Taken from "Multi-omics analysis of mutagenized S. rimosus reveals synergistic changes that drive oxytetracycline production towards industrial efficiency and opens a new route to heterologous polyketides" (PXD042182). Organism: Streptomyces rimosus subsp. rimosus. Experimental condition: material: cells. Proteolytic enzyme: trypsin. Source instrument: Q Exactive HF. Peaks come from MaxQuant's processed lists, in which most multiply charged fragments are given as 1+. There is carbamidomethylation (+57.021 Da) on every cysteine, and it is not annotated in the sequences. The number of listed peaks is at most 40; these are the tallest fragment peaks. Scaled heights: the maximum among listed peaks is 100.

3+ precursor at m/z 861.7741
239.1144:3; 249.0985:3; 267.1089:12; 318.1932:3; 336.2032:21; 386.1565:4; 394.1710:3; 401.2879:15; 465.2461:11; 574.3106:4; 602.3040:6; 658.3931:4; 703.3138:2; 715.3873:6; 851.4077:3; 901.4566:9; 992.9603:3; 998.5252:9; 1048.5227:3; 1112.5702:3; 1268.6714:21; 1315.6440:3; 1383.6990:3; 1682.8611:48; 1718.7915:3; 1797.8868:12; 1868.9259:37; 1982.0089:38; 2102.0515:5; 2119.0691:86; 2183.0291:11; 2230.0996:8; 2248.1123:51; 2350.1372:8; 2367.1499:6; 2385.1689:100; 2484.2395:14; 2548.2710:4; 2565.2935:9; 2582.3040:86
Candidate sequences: {"VVHEHLADWLDRNPNEAADIIR": 0.99}
Elemental formula: C113H175N35O35 | Error: +0.6 ppm | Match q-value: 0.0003 | Protein: DNA gyrase subunit B (gyrBR2, A0ABY3Z3I6) | Organism: Streptomyces rimosus | Precursor neutral mass: 2582.300 Da
Explained peaks: 239.1144: int(HE-CO) | 249.0985: int(HE-H2O) | 267.1089: int(HE) | 318.1932: b3-H2O | 336.2032: b3 | 401.2879: y3 | 465.2461: b4 | 574.3106: a5 | 602.3040: b5 | 658.3931: y6 | 715.3873: b6 | 901.4566: b8 | 998.5252: y9 | 1112.5702: y10 | 1268.6714: y11 | 1315.6440: b11 | 1383.6990: y12 | 1797.8868: y15 | 1868.9259: y16 | 1982.0089: y17 | 2102.0515: y18-NH3 | 2119.0691: y18 | 2183.0291: b19 | 2230.0996: y19-H2O | 2248.1123: y19 | 2367.1499: y20-H2O | 2385.1689: y20 | 2484.2395: y21